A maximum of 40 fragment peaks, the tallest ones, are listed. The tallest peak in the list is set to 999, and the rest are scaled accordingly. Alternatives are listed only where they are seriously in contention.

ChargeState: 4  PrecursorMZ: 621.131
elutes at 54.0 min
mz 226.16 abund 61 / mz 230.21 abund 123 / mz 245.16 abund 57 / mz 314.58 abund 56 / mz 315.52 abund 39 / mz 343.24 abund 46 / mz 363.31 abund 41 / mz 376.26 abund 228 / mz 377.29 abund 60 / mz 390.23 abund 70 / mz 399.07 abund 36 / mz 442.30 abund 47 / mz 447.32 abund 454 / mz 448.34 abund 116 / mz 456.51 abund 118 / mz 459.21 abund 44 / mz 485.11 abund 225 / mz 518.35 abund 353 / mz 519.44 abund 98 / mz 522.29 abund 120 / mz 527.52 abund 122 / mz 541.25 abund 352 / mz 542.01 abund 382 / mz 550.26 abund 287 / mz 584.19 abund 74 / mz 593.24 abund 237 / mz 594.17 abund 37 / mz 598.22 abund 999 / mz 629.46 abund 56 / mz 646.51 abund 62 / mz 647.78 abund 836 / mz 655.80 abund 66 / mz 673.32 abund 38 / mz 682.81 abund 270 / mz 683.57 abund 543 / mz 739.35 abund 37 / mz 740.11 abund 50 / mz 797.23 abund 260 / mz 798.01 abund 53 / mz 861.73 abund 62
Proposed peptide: [TMT6plex]-K[TMT6plex]NPLGLIVALDENQAAK[TMT6plex], 99%
Elemental formula: C103[13C]12H196N25[15N]3O31
Explained intensity: 67%
Backbone bonds with an ion: 12 of 16
Neutral mass: 2480.495 Da
Residues whose order the peaks leave open: K1-L4, L10-D11
Identified fragments:
mz 226.16 abund 61 [?] / mz 230.21 abund 123 [?] / mz 245.16 abund 57 [?] / mz 314.58 abund 56 [?] / mz 315.52 abund 39 [?] / mz 343.24 abund 46 [?] / mz 363.31 abund 41 [?] / mz 376.26 abund 228 [y1] / mz 377.29 abund 60 [y1 isotope] / mz 390.23 abund 70 [?] / mz 399.07 abund 36 [?] / mz 442.30 abund 47 [?] / mz 447.32 abund 454 [y2] / mz 448.34 abund 116 [y2 isotope] / mz 456.51 abund 118 [b4^2] / mz 459.21 abund 44 [?] / mz 485.11 abund 225 [b5^2] / mz 518.35 abund 353 [y3] / mz 519.44 abund 98 [y3 isotope] / mz 522.29 abund 120 [?] / mz 527.52 abund 122 [?] / mz 541.25 abund 352 [b6^2] / mz 542.01 abund 382 [?] / mz 550.26 abund 287 [y8-18^2] / mz 584.19 abund 74 [?] / mz 593.24 abund 237 [?] / mz 594.17 abund 37 [?] / mz 598.22 abund 999 [b7^2] / mz 629.46 abund 56 [y4-17] / mz 646.51 abund 62 [y4] / mz 647.78 abund 836 [b8^2] / mz 655.80 abund 66 [?] / mz 673.32 abund 38 [?] / mz 682.81 abund 270 [b9^2] / mz 683.57 abund 543 [?] / mz 739.35 abund 37 [?] / mz 740.11 abund 50 [?] / mz 797.23 abund 260 [b11^2] / mz 798.01 abund 53 [?] / mz 861.73 abund 62 [b12^2]

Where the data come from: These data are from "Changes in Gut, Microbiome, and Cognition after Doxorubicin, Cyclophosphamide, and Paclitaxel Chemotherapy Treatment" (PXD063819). The sample under study is from Mus musculus. Protease for the digest: trypsin. What were the spectra measured on? Orbitrap Eclipse. Low-resolution MS/MS; allow 0.5 m/z on fragment masses.